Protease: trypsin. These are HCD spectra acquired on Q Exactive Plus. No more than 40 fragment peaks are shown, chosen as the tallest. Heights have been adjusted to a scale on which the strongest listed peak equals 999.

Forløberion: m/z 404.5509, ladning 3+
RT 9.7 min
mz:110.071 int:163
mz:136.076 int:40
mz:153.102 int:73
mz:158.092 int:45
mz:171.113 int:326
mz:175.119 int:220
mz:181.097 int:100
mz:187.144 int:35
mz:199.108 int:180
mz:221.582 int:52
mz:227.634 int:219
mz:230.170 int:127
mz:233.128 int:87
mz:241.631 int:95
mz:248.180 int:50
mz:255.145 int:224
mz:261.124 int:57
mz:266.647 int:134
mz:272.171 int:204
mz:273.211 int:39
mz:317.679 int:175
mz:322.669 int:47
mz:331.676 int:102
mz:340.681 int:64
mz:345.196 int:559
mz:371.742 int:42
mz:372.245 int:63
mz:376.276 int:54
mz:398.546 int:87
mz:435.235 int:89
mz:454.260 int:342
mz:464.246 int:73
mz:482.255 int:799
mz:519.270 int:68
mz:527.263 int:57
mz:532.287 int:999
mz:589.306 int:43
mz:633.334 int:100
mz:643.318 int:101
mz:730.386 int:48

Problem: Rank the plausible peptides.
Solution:
1. [TMT6plex]-DHPTPYPR	99%

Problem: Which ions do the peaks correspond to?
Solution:
mz,ion
110.071,imm H
136.076,imm Y
158.092,y1-NH3
171.113,internal-PT-CO
175.119,y1
181.097,internal-PT-H2O
199.108,internal-PT
230.170,tag ion
233.128,internal-PY-CO
241.631,b2++
255.145,y2-NH3
261.124,internal-PY
266.647,y4++
272.171,y2
331.676,b4-H2O++
340.681,b4++
345.196,b1
398.546,precursor-H2O+++
435.235,y3
454.260,a2
464.246,b2-H2O
482.255,b2
519.270,b7++
532.287,y4
633.334,y5
730.386,y6

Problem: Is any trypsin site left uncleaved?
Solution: No.

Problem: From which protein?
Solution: pyruvate carboxylase (E8L03_04525, A0ABX6NCB6), residues 516 to 523; the same sequence is also encoded elsewhere (other genes: 1).

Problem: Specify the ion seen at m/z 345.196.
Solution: m/z 345.196 corresponds to b1, i.e. the first residue (D), charge 1+.